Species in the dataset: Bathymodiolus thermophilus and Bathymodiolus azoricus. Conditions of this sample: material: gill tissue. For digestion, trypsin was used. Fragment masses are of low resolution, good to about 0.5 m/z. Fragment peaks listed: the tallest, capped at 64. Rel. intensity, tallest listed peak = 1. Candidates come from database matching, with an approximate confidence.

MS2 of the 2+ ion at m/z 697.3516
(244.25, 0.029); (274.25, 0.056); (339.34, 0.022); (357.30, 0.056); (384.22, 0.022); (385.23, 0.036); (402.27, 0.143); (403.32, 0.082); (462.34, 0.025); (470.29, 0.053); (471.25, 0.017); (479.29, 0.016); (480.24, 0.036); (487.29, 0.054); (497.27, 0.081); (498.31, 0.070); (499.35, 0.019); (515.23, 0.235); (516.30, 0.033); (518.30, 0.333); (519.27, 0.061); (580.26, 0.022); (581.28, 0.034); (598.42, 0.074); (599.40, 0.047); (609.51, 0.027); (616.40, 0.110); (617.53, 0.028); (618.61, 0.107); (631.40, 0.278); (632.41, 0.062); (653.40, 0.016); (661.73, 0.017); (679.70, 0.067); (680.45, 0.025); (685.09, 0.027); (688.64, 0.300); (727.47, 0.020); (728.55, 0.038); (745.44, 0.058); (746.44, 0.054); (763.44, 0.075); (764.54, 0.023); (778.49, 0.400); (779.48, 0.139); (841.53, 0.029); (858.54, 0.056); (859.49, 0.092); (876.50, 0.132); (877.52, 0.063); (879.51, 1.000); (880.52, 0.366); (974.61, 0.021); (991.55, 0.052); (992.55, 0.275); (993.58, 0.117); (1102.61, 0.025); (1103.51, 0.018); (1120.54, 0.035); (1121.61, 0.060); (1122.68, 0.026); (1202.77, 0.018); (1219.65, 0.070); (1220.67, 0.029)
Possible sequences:
1. ASNEITFLDEVR (prob. 99%)
PTMs: none
Precursor error: +0.1 ppm
Bond coverage: 10 of 11
Residues whose order the peaks leave open: A1-S2
Ions assigned:
y2: 274.25
y3: 403.32
y4: 518.30
y5: 631.40
y6: 778.49
y7: 879.51
y8: 992.55
y9: 1121.61
y10++: 618.61
b4: 402.27
b5: 515.23
b6: 616.40
b7: 763.44
b8: 876.50
b9: 991.55
b10: 1120.54
b11: 1219.65
b4-H2O: 384.22
b4-NH3: 385.23
b5-H2O: 497.27
b6-H2O: 598.42
b7-H2O: 745.44
b8-H2O: 858.54
b8-NH3: 859.49
b10-H2O: 1102.61
a5: 487.29
prec-H2O++: 688.64
b5 isotope: 516.30
y4 isotope: 519.27
b6 isotope: 617.53
y5 isotope: 632.41
b7 isotope: 764.54
y6 isotope: 779.48
b8 isotope: 877.52
y7 isotope: 880.52
y8 isotope: 993.58
y9 isotope: 1122.68
b11 isotope: 1220.67